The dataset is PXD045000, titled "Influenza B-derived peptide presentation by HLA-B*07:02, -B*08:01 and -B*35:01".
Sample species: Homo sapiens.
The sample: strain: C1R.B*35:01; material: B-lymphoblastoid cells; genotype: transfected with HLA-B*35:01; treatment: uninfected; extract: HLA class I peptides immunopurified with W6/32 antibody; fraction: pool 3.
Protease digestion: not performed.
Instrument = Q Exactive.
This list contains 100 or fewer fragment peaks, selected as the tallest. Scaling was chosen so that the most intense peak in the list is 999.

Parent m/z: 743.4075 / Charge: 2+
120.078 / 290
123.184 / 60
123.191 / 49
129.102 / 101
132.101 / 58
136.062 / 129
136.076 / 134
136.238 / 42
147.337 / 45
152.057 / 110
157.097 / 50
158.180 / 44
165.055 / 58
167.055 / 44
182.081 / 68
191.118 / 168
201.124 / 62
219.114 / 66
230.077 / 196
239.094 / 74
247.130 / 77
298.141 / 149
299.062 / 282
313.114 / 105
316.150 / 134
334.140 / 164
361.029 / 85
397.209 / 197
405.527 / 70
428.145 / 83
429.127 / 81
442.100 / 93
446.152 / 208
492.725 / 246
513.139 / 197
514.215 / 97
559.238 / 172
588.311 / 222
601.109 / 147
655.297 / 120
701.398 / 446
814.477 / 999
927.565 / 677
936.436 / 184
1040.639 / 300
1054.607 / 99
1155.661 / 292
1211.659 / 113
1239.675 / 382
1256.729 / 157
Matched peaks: 247.13 (y2 +LD), 588.31 (y5 +RNA), 701.40 (y6 +L), 814.48 (y7 +I), 927.57 (y8 +I), 1040.64 (y9 +L), 1155.66 (y10 +D), 1256.73 (y11 +T), 230.08 (b2 +DN), 446.15 (b4 +TD), 559.24 (b5 +L), 1054.61 (b9), 1239.68 (b11 +NA), 313.11 (b3-18), 428.15 (b4-18), 429.13 (b4-17), 655.30 (b6-17)
Candidate peptides:
  DNTDLIILRNALD: 0.99
Modified residues: none | Error: +11.4 ppm | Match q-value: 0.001